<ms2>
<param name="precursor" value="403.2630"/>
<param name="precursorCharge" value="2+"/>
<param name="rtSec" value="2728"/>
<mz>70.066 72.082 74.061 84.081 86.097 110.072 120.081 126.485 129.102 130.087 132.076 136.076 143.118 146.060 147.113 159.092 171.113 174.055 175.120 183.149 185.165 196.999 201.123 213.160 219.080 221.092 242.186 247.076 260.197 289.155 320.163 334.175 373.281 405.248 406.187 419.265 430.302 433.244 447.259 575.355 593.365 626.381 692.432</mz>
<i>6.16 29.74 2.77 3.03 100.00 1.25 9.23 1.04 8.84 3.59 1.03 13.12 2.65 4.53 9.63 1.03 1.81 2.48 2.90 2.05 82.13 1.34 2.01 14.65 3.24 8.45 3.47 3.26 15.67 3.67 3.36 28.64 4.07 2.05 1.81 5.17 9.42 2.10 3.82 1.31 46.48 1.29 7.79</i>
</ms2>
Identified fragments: 72.082: imm V, 84.081: imm K-NH3, 86.097: imm L/I, 129.102: y1-H2O, 130.087: y1-NH3, 136.076: imm Y, 143.118: GI-CO internal, 147.113: y1, 171.113: GI internal, 185.165: a2, 213.160: b2, 221.092: YG internal, 242.186: y2-H2O, 260.197: y2, 320.163: VYG internal, 334.175: YGI internal, 373.281: y3, 405.248: a4, 430.302: y4, 433.244: b4, 447.259: YGIL internal, 593.365: y5, 692.432: y6
Candidate: LVYGILK (prob. 0.65); LVYGLLK (prob. 0.35)
Precursor neutral mass: 804.511 Da

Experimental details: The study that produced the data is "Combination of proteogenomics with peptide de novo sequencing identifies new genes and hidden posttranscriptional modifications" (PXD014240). This sample is of Sordaria macrospora origin. Sample details: strain: R19027 (wild type); genotype: wild type; genome: PRJNA391581; material: mycelium; time: 7 days; medium: BMM liquid medium; method: trypsin digestion, pH 8. Digestion: trypsin.